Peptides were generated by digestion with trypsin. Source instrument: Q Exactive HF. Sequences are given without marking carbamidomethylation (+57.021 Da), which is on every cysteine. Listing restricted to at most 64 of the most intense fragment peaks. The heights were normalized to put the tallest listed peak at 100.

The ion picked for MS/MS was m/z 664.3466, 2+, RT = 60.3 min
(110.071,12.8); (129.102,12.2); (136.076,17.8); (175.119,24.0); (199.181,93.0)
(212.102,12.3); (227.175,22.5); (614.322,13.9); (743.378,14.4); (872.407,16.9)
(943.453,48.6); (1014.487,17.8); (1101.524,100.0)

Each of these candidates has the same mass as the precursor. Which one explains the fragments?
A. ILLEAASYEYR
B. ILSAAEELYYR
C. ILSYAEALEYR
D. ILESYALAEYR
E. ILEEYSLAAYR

ILSAAEELYYR, labeled B. Matched b and y ions per candidate: 3 for A, 8 for B, 4 for C, 3 for D and 3 for E.

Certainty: 99%
Assigned peaks: 136.08 (immonium Y), 175.12 (y1), 199.18 (a2), 227.18 (b2), 614.32 (y4), 743.38 (y5), 872.41 (y6), 943.45 (y7), 1014.49 (y8), 1101.52 (y9)